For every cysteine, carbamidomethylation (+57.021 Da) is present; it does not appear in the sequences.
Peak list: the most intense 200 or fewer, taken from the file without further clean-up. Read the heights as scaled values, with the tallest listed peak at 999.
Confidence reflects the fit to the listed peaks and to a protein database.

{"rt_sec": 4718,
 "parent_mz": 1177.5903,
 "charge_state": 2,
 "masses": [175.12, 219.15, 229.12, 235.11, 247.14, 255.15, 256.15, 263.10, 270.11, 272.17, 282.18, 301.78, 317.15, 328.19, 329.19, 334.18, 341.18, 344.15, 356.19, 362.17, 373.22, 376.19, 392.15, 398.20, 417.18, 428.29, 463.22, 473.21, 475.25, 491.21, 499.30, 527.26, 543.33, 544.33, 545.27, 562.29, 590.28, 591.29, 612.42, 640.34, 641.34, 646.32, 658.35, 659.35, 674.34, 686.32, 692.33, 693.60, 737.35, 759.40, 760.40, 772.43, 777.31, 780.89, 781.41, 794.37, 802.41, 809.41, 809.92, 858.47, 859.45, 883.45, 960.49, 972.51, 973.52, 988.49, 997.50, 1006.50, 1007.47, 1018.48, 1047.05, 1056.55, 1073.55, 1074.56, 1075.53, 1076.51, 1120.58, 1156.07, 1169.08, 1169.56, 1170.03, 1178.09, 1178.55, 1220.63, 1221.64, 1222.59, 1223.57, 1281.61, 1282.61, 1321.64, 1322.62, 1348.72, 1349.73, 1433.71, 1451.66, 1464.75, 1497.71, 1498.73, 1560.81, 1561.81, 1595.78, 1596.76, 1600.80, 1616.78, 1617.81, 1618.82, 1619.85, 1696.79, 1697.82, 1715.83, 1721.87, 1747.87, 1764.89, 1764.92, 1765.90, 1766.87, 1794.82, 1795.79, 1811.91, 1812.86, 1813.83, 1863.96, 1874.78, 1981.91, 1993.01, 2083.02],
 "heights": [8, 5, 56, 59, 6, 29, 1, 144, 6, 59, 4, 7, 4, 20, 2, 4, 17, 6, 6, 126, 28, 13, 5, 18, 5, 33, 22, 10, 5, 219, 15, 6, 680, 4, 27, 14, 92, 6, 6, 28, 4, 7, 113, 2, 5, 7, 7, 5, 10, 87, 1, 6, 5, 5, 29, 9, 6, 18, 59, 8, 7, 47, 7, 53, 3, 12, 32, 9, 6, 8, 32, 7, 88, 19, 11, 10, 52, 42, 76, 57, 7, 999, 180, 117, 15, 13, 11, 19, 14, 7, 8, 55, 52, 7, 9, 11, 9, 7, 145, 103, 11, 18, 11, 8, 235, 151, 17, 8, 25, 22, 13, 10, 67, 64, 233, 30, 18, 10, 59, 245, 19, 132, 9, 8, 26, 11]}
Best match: DFVEVFGPDKFTNVTN(deam)GITPR
Estimated confidence: 99%
Mass error: +3.0 ppm
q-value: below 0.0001
From protein: Alpha-1,4 glucan phosphorylase (SMACR_09126, A0A8S8ZGG3)
Precursor neutral mass: 2353.166 Da
Matched peaks:
* 175.12 = y(1)
* 272.17 = y(2)
* 373.22 = y(3)
* 543.33 = y(5)
* 658.35 = y(6)
* 759.40 = y(7)
* 858.47 = y(8)
* 972.51 = y(9)
* 1073.55 = y(10)
* 1220.63 = y(11)
* 1348.72 = y(12)
* 1560.81 = y(14)
* 1617.81 = y(15)
* 809.41 = y(15)++
* 1764.89 = y(16)
* 1863.96 = y(17)
* 1993.01 = y(18)
* 263.10 = b(2)
* 362.17 = b(3)
* 491.21 = b(4)
* 590.28 = b(5)
* 737.35 = b(6)
* 794.37 = b(7)
* 1281.61 = b(11)
* 1595.78 = b(14)
* 2083.02 = b(19)
* 255.15 = y(2)-NH3
* 356.19 = y(3)-NH3
* 640.34 = y(6)-H2O
* 1600.80 = y(15)-NH3
* 1747.87 = y(16)-NH3
* 988.49 = y(18)-NH3++
* 473.21 = b(4)-H2O
* 1794.82 = b(16)-NH3
* 235.11 = a(2)
* 334.18 = a(3)
* 463.22 = a(4)
* 562.29 = a(5)
* 1169.08 = prec-NH3++
* 219.15 = internal-FV-CO
* 229.12 = internal-VE
* 247.14 = internal-FV
* 270.11 = internal-GPD
* 328.19 = internal-VEV
* 341.18 = internal-PDK
* 376.19 = internal-FVE
* 398.20 = internal-GPDK
* 417.18 = internal-FGPD
* 475.25 = internal-FVEV
* 256.15 = y(2)-NH3 isotope
* 329.19 = internal-VEV isotope
* 544.33 = y(5) isotope
* 641.34 = y(6)-H2O isotope
* 659.35 = y(6) isotope
* 760.40 = y(7) isotope
* 973.52 = y(9) isotope
* 1074.56 = y(10) isotope
* 1221.64 = y(11) isotope
* 1282.61 = b(11) isotope
* 1349.73 = y(12) isotope
* 1561.81 = y(14) isotope
* 1618.82 = y(15) isotope

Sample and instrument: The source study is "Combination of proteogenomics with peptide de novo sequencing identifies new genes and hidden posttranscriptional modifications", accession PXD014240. The specimen is from Sordaria macrospora. The sample: strain: R19027 (wild type); genotype: wild type; genome: PRJNA391581; material: mycelium; time: 7 days; medium: BMM liquid medium; method: trypsin digestion, pH 8. Proteins were proteolysed with trypsin.